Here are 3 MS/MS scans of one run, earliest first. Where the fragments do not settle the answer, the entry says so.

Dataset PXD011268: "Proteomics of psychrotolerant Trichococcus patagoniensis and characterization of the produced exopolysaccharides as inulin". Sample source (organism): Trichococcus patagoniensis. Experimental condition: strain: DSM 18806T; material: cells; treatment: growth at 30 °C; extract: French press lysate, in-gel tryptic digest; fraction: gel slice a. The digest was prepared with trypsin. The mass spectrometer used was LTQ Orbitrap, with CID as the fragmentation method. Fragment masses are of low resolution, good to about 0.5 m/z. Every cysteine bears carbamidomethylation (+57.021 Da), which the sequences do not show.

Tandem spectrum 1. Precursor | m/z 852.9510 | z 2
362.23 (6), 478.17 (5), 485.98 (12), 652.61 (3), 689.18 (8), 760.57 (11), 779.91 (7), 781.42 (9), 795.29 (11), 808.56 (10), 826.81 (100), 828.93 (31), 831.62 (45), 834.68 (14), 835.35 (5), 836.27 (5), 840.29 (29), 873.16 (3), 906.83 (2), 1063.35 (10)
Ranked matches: no reliable match

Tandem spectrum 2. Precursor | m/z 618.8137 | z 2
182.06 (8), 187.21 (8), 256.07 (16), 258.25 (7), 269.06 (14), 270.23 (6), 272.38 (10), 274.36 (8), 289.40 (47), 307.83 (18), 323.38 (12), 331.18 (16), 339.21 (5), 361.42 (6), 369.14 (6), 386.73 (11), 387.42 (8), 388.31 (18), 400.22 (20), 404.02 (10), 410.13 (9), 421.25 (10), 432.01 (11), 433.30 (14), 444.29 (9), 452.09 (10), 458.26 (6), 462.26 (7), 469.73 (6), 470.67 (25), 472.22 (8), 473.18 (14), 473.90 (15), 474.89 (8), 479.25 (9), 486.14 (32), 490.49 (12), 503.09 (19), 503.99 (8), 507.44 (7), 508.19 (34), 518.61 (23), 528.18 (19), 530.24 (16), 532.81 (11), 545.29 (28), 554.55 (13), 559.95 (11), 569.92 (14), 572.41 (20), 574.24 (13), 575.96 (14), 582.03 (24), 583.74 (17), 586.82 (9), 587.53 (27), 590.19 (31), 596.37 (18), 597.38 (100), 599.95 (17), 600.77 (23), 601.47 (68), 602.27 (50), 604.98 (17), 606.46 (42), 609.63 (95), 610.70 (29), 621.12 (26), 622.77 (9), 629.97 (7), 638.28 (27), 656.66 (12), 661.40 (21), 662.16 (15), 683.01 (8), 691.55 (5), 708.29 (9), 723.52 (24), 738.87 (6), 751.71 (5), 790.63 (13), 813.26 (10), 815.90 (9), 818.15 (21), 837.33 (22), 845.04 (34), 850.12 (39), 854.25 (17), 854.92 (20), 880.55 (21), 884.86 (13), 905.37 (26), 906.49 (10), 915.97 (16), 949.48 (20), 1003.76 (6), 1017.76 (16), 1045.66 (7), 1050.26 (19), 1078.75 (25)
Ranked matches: {"GETVVNGTNAFK": "60%", "other": "40%"}
Peak labels: 369.14: b4-H2O; 458.26: a5; 462.26: y4-NH3; 479.25: y4; 486.14: b5; 590.19: y11^2; 609.63: precursor-H2O^2; 850.12: y8; 854.25: b9-H2O; 949.48: y9

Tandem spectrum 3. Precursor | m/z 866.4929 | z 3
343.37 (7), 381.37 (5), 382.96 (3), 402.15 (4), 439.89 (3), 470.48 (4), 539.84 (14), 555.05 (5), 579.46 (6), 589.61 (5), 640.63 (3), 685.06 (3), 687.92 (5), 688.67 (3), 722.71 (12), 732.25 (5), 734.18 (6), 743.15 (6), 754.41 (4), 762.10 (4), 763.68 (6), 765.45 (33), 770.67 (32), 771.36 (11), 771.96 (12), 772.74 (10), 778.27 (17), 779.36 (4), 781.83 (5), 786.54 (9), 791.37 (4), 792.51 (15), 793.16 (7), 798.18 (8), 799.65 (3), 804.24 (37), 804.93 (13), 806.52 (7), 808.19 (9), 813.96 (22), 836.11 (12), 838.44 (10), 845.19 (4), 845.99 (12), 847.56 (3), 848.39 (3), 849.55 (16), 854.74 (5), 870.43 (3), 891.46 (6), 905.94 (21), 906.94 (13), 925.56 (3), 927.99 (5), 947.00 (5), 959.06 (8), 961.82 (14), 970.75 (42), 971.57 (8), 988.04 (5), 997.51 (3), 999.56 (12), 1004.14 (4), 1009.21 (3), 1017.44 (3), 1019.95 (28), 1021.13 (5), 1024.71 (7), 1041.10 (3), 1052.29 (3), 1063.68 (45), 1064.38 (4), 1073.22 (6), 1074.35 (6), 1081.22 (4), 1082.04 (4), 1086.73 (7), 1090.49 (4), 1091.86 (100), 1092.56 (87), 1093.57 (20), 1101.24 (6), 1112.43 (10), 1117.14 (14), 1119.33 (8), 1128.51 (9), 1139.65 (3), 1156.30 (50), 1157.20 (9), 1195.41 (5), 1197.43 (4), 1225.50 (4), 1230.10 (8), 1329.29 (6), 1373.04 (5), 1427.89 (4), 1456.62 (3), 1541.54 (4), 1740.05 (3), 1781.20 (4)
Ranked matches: none found